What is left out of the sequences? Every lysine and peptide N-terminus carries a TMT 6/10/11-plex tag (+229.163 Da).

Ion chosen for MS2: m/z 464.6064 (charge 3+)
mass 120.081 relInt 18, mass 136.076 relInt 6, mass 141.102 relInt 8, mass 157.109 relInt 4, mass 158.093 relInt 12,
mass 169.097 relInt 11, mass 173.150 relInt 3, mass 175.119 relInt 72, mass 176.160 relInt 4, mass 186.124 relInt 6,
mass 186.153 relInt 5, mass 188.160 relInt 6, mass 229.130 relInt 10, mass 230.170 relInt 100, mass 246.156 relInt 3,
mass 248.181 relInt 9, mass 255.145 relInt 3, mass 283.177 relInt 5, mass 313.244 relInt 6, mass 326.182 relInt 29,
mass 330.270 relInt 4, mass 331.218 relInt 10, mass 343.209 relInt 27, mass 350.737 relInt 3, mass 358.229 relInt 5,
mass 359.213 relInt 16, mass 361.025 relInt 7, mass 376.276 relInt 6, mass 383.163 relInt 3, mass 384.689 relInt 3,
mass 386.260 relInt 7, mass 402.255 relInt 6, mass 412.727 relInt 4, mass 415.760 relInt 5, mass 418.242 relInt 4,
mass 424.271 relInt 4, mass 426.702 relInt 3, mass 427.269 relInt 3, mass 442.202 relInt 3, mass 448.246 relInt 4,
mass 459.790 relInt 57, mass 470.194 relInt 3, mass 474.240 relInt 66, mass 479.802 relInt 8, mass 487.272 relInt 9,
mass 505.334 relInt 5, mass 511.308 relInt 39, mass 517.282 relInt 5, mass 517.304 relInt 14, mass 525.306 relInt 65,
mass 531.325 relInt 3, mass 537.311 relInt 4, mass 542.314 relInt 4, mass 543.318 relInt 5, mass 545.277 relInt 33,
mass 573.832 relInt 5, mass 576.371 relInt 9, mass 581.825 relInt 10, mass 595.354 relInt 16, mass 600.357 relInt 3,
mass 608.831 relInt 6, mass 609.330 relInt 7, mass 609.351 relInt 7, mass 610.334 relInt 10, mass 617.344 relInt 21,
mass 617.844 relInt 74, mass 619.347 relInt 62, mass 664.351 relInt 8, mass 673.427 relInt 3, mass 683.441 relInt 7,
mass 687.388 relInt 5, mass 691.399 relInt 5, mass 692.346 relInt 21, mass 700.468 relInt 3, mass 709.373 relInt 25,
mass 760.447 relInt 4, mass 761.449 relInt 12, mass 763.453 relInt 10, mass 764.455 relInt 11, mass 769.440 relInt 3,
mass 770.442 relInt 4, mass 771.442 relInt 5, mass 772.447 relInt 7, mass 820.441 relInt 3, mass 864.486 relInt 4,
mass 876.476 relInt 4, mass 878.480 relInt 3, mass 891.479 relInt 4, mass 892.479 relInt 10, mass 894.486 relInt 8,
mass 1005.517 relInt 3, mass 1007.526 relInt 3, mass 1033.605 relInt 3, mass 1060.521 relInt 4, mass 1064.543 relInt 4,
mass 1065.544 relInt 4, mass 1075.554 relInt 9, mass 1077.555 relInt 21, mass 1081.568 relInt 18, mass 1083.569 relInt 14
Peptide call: EDAFKPAR
Certainty: confident
Modifications: only the fixed ones
Formula: C57[13C]8H104N14[15N]2O17
Monoisotopic mass: 1390.7974 Da
Precursor error: -0.1 ppm
Share of listed intensity explained: 50%
Backbone bonds with an ion: 7 of 7
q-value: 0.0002
Precursor neutral mass: 1390.797 Da
Stretches of unproven order: none
Labelled peaks:
  175.119 y1
  246.156 y2
  343.209 y3
  700.468 y4
  350.737 y4++
  424.271 y5++
  459.790 y6++
  1033.605 y7
  517.304 y7++
  359.213 b1
  474.240 b2
  545.277 b3
  692.346 b4
  525.306 b5++
  573.832 b6++
  609.351 b7++
  157.109 y1-H2O
  158.093 y1-NH3
  229.130 y2-NH3
  326.182 y3-NH3
  683.441 y4-NH3
  415.760 y5-NH3++
  331.218 a1
  517.282 a3
  664.351 a4
  576.371 AFK internal
  673.427 AFKP internal
  691.399 DAFK internal
  120.081 immonium F
  230.170 whole tag

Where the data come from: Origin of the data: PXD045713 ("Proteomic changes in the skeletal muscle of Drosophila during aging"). The material is from Drosophila melanogaster. Conditions of this sample: run type: fraction series; strain: w1118; material: thorax (skeletal muscle), male; mixed conditions: age 1 week and 8 weeks; fraction: 15. For digestion, trypsin was used. Measured on Orbitrap Fusion (HCD).